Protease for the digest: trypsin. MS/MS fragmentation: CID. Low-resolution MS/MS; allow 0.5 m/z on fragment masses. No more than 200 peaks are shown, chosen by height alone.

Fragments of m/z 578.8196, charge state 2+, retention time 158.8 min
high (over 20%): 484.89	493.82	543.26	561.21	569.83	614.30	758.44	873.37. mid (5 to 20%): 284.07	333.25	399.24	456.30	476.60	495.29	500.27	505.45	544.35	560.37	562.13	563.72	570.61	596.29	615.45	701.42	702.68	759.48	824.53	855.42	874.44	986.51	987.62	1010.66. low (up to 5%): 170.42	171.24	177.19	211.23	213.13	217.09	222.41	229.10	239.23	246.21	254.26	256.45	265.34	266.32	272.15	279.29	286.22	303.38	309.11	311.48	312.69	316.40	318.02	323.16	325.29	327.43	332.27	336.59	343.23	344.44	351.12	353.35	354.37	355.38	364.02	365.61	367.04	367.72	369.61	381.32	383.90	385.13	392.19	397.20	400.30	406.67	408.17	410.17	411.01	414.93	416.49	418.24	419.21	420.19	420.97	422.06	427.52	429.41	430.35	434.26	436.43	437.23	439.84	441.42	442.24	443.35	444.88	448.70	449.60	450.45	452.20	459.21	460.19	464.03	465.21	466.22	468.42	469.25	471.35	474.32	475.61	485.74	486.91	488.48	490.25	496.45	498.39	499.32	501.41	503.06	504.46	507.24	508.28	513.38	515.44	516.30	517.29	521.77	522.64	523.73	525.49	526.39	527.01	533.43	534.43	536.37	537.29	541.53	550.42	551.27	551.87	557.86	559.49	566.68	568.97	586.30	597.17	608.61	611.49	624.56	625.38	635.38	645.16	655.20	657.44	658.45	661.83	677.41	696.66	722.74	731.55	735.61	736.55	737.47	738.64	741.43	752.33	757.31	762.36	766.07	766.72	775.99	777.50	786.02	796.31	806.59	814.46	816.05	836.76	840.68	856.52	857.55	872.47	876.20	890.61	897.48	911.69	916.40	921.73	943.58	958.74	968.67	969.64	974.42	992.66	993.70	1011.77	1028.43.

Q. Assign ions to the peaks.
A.
mz,ion
333.25,y2
701.42,y6
758.44,y7
873.37,y8
986.51,y9
493.82,y9²⁺
171.24,b2
399.24,b4
456.30,b5
824.53,b9
1010.66,b10
855.42,y8-H2O
484.89,y9-H2O²⁺
596.29,b7-H2O
543.26,b6 or y4
614.30,y5 or b7
569.83,p-H2O²⁺
400.30,b4 13C
597.17,b7-H2O 13C
759.48,y7 13C
856.52,y8-H2O 13C
874.44,y8 13C
987.62,y9 13C
1011.77,b10 13C

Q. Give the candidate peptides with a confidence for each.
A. GIIDGSAPIWK
ID confidence: near certain, 99%
Runners-up: none close

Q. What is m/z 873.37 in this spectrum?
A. m/z 873.37 = y8; the last 8 residues (DGSAPIWK), charge 1+.

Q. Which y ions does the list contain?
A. y2, y6, y7, y8 and y9.

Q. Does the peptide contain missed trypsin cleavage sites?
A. Missed cleavages: none.

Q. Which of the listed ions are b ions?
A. b2, b4, b5, b9 and b10.